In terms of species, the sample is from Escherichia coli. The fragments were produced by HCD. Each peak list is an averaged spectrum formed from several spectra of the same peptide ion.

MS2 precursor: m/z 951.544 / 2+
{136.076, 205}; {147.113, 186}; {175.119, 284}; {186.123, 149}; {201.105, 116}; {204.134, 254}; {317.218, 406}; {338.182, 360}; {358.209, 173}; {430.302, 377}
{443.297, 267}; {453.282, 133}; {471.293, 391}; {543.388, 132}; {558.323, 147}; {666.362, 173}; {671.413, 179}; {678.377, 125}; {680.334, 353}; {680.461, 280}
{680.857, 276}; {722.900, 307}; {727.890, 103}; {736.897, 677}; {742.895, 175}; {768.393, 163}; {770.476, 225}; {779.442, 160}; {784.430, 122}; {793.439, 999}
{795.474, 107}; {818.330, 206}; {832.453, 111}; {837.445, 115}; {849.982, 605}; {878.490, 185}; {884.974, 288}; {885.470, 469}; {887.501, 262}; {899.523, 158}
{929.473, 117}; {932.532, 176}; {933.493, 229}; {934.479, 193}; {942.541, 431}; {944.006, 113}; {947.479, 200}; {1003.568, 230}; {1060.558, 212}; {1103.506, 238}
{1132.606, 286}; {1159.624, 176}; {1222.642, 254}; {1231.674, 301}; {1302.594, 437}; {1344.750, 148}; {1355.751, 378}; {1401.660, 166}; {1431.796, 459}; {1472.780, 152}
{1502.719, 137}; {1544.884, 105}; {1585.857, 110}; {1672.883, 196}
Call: KGTAISLVEAHDHLLLGK 99%
Formula: C85H144N24O25; Cleavages seen: 16 of 17; Stretches of unproven order: T3-A4
Annotation:
ion	m/z
y1	147.113
b2	186.123
y2	204.134
y3	317.218
b4	358.209
y4	430.302
a5	443.297
b5-H2O	453.282
b5	471.293
y5	543.388
b6	558.323
b7	671.413
b14-H2O²⁺	727.890
b14²⁺	736.897
b8	770.476
b15-H2O²⁺	784.430
b15²⁺	793.439
y7	795.474
b16²⁺	849.982
b17²⁺	878.490
y17²⁺	887.501
b9	899.523
y8	932.532
precursor-H2O²⁺	942.541
y9	1003.568
y10	1132.606
b12	1222.642
y11	1231.674
y12	1344.750
y13	1431.796
b14	1472.780
y14	1544.884
b15	1585.857